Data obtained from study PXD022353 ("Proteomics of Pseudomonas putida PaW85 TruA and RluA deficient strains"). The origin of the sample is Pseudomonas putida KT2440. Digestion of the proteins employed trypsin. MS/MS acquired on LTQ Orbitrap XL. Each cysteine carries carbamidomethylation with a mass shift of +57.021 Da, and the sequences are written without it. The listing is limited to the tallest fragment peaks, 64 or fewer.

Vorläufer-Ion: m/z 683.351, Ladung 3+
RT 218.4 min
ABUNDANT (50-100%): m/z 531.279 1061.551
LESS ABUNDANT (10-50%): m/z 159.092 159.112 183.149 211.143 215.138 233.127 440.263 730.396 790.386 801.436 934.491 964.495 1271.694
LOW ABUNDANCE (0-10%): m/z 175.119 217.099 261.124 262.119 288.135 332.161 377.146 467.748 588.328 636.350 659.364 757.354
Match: FNDTWLPIPYAAALHYR - 99%
Chemical formula: C99H138N24O24; Matched intensity: 84%; Bonds covered: 10 of 16; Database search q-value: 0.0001; Protein: Metal ABC transporter ATPase (PP_4933, Q88D94); Protein's organism: Pseudomonas putida; Precursor neutral mass: 2047.031 Da; Stretches of unproven order: F1-N2, T4-L6, P7-I8, L14-Y16
Marked peaks:
y1 175.12
y4 588.33
y5 659.36
y6 730.40
y7 801.44
y8 964.50
y9 1061.55
y9++ 531.28
y11 1271.69
y11++ 636.35
b2 262.12
b3 377.15
LP-CO internal 183.15
LP internal 211.14
PY-CO internal 233.13
PY internal 261.12
TW internal 288.14
PYA internal 332.16
imm W 159.09